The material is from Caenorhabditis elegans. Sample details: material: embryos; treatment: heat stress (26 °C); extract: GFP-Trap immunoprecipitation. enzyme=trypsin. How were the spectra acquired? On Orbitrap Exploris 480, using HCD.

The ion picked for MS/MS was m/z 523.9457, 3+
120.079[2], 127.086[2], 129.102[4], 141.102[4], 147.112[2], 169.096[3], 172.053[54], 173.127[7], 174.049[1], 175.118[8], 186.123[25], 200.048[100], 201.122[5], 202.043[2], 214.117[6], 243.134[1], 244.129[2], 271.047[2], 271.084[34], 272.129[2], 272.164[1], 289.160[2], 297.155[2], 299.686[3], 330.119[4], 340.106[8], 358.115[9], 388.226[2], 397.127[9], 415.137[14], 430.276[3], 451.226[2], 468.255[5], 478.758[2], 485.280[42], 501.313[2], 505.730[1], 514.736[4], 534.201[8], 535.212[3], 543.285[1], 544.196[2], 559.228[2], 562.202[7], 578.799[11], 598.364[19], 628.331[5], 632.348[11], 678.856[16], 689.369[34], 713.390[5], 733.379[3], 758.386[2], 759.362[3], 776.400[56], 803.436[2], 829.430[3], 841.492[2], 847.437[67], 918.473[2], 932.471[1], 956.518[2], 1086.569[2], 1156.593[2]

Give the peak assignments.
- 175.12: y1
- 186.12: a2
- 214.12: b2
- 297.16: b3-H2O
- 299.69: y6++
- 430.28: y4
- 478.76: y9++
- 501.31: y5
- 543.29: y10++
- 578.80: y11++
- 598.36: y6
- 628.33: y12++
- 678.86: y13++
- 713.39: y7
- 841.49: y8
- 956.52: y9
- 1156.59: y11

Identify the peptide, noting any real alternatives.
- NVTVAEDKDPAGVVR, probability 99%

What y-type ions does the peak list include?
y1, y4, y5, y6, y7, y8, y9, y10, y11, y12 and y13.

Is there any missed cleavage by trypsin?
1, after K8.